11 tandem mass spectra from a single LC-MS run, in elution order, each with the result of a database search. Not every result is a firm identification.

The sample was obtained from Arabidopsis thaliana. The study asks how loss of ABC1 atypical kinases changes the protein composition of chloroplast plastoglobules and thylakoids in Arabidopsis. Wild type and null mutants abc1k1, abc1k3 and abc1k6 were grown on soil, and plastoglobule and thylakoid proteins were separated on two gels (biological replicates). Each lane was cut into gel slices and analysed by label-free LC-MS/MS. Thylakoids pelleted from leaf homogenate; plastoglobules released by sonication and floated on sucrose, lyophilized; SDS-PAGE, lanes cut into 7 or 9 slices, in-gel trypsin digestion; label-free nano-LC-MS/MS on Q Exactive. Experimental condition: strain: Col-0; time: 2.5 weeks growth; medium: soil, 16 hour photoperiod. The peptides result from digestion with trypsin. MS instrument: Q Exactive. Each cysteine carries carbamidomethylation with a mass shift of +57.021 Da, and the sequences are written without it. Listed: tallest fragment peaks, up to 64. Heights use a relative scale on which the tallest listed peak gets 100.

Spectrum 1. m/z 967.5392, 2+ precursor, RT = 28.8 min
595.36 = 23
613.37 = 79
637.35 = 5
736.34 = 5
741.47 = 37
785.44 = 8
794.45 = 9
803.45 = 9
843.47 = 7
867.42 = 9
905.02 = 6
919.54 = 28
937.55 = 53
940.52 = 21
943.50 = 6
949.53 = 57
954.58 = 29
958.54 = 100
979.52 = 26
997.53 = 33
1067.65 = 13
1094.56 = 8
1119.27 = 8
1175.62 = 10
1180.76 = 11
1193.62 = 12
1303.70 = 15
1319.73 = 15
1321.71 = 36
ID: AKESAKDIINVKPLIDR and an aluminium ion in place of three protons (+23.958 Da), position not fixed by the fragments
Match confidence: toss-up
Other contenders: none in contention
Peak labels:
- 613.37: y5+
- 741.47: y6+
- 954.58: y8+
- 1067.65: y9+
- 1319.73: y11+
- 803.45: y14++
- 867.42: b8+
- 1094.56: b10+
- 1193.62: b11+
- 1321.71: b12+
- 595.36: y5-H2O+
- 937.55: y8-NH3+
- 794.45: y14-H2O++
- 1175.62: b11-H2O+
- 1303.70: b12-H2O+
- 958.54: precursor-H2O++

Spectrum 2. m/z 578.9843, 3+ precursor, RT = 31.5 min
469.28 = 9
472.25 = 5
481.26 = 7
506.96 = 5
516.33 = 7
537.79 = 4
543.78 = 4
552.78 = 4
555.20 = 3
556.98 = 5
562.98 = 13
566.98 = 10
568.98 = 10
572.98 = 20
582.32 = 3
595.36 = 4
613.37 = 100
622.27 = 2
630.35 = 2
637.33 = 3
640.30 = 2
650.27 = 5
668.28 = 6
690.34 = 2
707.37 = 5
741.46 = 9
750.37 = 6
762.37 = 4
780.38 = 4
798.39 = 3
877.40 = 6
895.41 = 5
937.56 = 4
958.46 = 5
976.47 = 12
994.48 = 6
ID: ESAKDIINVKPLIDR plus an aluminium ion in place of three protons (+23.958 Da), site not determined
Match confidence: toss-up
Other contenders: none in contention
Peak labels:
- 613.37: y5+
- 741.46: y6+
- 555.20: b5+
- 668.28: b6+
- 895.41: b8+
- 994.48: b9+
- 595.36: y5-H2O+
- 937.56: y8-NH3+
- 469.28: y8-NH3++
- 650.27: b6-H2O+
- 877.40: b8-H2O+
- 976.47: b9-H2O+
- 552.78: b10-H2O++
- 572.98: precursor-H2O+++

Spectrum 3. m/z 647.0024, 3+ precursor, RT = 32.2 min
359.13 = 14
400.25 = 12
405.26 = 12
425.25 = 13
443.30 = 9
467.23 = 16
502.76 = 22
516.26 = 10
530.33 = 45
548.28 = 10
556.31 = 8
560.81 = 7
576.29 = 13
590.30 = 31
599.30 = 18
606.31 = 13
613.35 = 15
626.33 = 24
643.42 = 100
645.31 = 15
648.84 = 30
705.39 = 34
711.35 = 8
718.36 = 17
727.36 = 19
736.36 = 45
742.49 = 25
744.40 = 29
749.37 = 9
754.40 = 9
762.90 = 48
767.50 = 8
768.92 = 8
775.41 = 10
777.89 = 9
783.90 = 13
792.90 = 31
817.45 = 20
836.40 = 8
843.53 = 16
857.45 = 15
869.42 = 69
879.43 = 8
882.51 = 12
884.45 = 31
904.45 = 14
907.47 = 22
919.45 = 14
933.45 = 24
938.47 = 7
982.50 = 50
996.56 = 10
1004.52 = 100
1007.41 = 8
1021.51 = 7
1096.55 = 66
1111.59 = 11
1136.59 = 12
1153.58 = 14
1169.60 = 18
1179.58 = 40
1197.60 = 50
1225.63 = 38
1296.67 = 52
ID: VAGWDLANDNDTLKLHR picked at isotope +1
Match confidence: near certain
Other contenders: none in contention
Explained intensity: 20%
Peak labels:
- 425.25: y3+
- 767.50: y6+
- 882.51: y7+
- 996.56: y8+
- 1111.59: y9+
- 556.31: y9++
- 1225.63: y10+
- 1296.67: y11+
- 648.84: y11++
- 705.39: y12++
- 762.90: y13++
- 884.45: y15++

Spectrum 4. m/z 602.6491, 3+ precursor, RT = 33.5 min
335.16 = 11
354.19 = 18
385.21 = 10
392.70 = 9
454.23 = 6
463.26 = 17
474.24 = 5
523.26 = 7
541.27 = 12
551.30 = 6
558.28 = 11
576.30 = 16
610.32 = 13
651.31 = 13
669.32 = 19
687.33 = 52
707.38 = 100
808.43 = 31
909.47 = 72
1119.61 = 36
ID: PSLSSSQPLTTPFTQSK
Match confidence: very likely
Other contenders: none in contention
Explained intensity: 85%
Peak labels:
- 463.26: y4+
- 610.32: y5+
- 707.38: y6+
- 354.19: y6++
- 808.43: y7+
- 909.47: y8+
- 1119.61: y10+
- 385.21: b4+
- 687.33: b7+
- 551.30: y10-H2O++
- 454.23: b5-H2O+
- 541.27: b6-H2O+
- 669.32: b7-H2O+

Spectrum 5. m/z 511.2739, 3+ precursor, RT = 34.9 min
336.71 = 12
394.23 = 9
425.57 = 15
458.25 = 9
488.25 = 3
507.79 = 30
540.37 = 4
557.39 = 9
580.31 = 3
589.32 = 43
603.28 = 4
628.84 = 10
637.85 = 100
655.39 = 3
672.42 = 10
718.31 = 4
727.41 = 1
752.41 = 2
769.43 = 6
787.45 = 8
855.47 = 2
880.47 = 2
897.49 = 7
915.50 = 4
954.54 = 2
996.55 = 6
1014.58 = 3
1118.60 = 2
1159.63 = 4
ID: AWPYVQN[+0.9840]DLRLR
Match confidence: near certain
Other contenders: none in contention
Explained intensity: 93%
Peak labels:
- 557.39: y4+
- 672.42: y5+
- 787.45: y6+
- 394.23: y6++
- 915.50: y7+
- 458.25: y7++
- 1014.58: y8+
- 507.79: y8++
- 589.32: y9++
- 637.85: y10++
- 425.57: y10+++
- 540.37: y4-NH3+
- 655.39: y5-NH3+
- 769.43: y6-H2O+
- 897.49: y7-H2O+
- 996.55: y8-H2O+
- 1159.63: y9-H2O+
- 580.31: y9-H2O++
- 628.84: y10-H2O++
- 488.25: int PYVQ
- 603.28: int PYVQN[+0.9840]
- 718.31: int PYVQN[+0.9840]D

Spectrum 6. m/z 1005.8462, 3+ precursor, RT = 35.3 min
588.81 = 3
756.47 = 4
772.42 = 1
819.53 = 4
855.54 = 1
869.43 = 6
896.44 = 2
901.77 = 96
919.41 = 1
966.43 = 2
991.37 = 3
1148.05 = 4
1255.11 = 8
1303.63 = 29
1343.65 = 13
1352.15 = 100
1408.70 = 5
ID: VVIPPSQGYQNTSQEPLPPNFFDRQR picked at isotope +1
Match confidence: toss-up
Other contenders: none in contention
Peak labels:
- 588.81: y9++
- 1255.11: y21++
- 1303.63: y22++
- 1352.15: y23++
- 901.77: y23+++
- 1408.70: y24++
- 1343.65: y23-NH3++

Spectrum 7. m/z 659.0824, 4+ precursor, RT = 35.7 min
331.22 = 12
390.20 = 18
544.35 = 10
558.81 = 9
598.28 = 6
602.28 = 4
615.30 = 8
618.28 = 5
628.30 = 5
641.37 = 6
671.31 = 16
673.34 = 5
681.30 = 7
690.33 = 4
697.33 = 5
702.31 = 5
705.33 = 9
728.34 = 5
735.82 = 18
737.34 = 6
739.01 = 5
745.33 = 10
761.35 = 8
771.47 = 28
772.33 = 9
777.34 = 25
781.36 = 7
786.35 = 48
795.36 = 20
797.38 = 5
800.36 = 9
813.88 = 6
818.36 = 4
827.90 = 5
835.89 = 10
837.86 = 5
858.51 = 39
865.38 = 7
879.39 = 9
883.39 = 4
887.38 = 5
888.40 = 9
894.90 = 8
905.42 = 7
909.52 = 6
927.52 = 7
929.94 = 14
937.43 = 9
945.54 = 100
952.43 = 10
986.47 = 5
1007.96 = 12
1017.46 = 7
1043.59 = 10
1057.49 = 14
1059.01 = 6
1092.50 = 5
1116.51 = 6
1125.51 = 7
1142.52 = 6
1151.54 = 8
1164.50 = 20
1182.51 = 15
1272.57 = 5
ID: SKSSP[+15.9949]DAEKYYSETVSSLNNVLAK
Match confidence: long shot
Other contenders: none in contention
Peak labels:
- 544.35: y5+
- 771.47: y7+
- 858.51: y8+
- 945.54: y9+
- 390.20: b4+
- 618.28: b6+
- 818.36: b8+
- 1272.57: b11+
- 795.36: b14++
- 888.40: b16++
- 697.33: b19+++
- 641.37: y6-NH3+
- 927.52: y9-H2O+
- 671.31: b7-H2O+
- 800.36: b8-H2O+
- 1092.50: b10-NH3+
- 735.82: b13-H2O++
- 786.35: b14-H2O++
- 835.89: b15-H2O++
- 879.39: b16-H2O++

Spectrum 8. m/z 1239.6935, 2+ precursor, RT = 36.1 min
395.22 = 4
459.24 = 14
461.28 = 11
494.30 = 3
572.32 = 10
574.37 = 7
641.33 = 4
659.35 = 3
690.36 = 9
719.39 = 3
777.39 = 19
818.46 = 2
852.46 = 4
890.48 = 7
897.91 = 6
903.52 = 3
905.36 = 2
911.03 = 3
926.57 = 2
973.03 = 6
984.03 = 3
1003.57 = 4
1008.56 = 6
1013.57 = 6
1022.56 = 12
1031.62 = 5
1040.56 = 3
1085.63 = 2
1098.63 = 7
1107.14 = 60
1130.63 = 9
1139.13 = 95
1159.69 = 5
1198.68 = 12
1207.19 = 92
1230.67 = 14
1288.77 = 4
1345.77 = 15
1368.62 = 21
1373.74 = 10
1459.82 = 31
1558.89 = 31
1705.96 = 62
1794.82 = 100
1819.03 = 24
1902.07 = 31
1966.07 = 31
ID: SIPTIM[+15.9949]IFVNGEKKDTIIGAVSK picked at isotope +1
Match confidence: near certain
Other contenders: none in contention
Explained intensity: 64%
Peak labels:
- 461.28: y5+
- 574.37: y6+
- 903.52: y9+
- 1031.62: y10+
- 1159.69: y11+
- 1288.77: y12+
- 1345.77: y13+
- 1459.82: y14+
- 1558.89: y15+
- 1705.96: y16+
- 1819.03: y17+
- 1966.07: y18+
- 1139.13: y21++
- 659.35: b6+
- 1107.14: y21-CH4SO++
- 1130.63: y21-NH3++
- 494.30: b5-H2O+
- 641.33: b6-H2O+
- 1207.19: precursor-CH4SO++
- 1230.67: precursor-NH3++
- 572.32: int PTIM[+15.9949]I
- 719.39: int PTIM[+15.9949]IF

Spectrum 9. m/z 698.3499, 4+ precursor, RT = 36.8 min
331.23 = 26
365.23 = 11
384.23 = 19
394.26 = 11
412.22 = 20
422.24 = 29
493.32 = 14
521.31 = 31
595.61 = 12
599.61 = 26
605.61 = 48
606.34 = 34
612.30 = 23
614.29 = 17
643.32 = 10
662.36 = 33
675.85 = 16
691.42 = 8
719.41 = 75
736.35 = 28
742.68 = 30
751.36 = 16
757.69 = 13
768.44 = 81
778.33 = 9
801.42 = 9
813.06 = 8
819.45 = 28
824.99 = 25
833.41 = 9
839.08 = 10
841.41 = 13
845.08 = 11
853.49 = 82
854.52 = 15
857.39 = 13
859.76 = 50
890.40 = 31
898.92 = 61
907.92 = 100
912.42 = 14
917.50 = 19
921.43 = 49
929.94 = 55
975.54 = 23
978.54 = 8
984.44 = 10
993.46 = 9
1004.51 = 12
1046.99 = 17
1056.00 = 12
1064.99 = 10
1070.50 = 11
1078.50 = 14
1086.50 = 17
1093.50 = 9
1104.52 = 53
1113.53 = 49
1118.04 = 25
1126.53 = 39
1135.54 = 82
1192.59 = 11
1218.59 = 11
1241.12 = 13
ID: VGGPPLPSGGLPGTDNSDQARDFSLALK and an aluminium ion in place of three protons (+23.958 Da), position not fixed by the fragments
Match confidence: toss-up
Other contenders: none in contention
Peak labels:
- 331.23: y3+
- 675.85: y12++
- 929.94: y17++
- 1135.54: y22++
- 859.76: y25+++
- 521.31: b6+
- 819.45: b10+
- 921.43: y17-NH3++
- 1078.50: y21-NH3++
- 1126.53: y22-H2O++
- 801.42: b10-H2O+
- 412.22: int PSGGL

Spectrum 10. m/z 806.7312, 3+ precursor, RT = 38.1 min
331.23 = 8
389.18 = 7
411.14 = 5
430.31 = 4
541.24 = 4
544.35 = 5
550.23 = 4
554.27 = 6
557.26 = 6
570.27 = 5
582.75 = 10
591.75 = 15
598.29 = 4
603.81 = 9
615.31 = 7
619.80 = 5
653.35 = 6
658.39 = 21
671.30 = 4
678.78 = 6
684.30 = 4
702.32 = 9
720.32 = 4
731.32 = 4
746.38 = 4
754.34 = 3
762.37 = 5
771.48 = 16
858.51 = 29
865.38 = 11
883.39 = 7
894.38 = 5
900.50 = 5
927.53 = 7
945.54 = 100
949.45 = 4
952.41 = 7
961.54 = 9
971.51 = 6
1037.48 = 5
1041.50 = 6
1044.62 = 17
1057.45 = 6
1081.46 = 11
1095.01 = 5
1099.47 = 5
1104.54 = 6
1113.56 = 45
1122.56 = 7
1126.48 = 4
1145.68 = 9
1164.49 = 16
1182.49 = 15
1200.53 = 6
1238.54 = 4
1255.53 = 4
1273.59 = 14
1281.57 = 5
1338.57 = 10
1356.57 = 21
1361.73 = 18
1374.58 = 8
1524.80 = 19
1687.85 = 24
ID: SSP[+15.9949]DAEKYYSETVSSLNNVLAK
Match confidence: likely
Other contenders: none in contention
Peak labels:
- 331.23: y3+
- 430.31: y4+
- 544.35: y5+
- 658.39: y6+
- 771.48: y7+
- 858.51: y8+
- 945.54: y9+
- 1044.62: y10+
- 1361.73: y13+
- 1524.80: y14+
- 1687.85: y15+
- 1122.56: y20++
- 731.32: b7+
- 894.38: b8+
- 1057.45: b9+
- 1374.58: b12+
- 927.53: y9-H2O+
- 1113.56: y20-H2O++
- 1126.48: b10-H2O+
- 1255.53: b11-H2O+
- 1356.57: b12-H2O+
- 678.78: b12-H2O++
- 557.26: int P[+15.9949]DAEK
- 720.32: int P[+15.9949]DAEKY

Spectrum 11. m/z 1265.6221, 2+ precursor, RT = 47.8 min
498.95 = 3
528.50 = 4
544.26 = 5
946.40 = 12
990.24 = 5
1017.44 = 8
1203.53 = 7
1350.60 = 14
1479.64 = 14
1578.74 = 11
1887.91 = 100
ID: VLESDVPVLVEFWAPWCGPCR[+14.0157]
Match confidence: long shot
Other contenders: none in contention
Peak labels:
- 946.40: y7+
- 1017.44: y8+
- 1203.53: y9+
- 1350.60: y10+
- 1479.64: y11+
- 1887.91: y15+
- 544.26: b5+